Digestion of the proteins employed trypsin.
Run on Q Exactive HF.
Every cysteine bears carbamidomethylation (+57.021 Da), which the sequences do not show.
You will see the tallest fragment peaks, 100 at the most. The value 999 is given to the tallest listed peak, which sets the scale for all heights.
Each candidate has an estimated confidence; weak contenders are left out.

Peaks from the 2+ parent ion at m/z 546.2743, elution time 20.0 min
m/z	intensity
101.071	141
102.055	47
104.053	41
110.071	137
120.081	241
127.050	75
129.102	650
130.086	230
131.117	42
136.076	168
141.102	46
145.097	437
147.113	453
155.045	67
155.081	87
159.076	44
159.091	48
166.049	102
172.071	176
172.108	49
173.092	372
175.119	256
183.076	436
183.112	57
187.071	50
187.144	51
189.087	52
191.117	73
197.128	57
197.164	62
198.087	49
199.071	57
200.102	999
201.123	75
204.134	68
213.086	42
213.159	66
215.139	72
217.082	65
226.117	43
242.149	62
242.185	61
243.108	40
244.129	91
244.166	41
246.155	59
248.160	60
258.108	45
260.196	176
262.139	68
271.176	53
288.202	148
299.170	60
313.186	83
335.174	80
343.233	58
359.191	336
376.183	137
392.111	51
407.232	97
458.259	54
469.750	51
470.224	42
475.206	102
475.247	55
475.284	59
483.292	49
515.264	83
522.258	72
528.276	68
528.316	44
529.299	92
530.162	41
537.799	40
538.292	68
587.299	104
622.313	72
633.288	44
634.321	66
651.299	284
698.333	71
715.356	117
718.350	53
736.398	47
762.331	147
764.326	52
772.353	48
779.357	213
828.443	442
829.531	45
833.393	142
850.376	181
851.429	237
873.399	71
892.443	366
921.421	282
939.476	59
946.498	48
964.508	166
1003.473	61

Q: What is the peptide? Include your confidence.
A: AQLQEDM[Oxidation]IK
Certainty: firm, 99%

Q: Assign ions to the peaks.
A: 147.113 y1; 260.196 y2; 407.232 y3; 522.258 y4; 651.299 y5; 779.357 y6; 892.443 y7; 200.102 b2; 313.186 b3; 129.102 y1-H2O; 130.086 y1-NH3; 242.185 y2-H2O; 343.233 y3-CH4SO; 458.259 y4-CH4SO; 587.299 y5-CH4SO; 633.288 y5-H2O; 715.356 y6-CH4SO; 762.331 y6-NH3; 828.443 y7-CH4SO; 1003.473 y8-NH3; 183.076 b2-NH3; 172.108 a2; 392.111 internal-EDM[Oxidation]; 101.071 imm(Q); 102.055 imm(E); 104.053 imm(M)

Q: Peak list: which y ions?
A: y1, y2, y3, y4, y5, y6 and y7.

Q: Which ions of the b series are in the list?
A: b2 and b3.

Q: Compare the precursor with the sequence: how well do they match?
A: Taking 546.2737 as the calculated m/z, the error equals +1.1 ppm.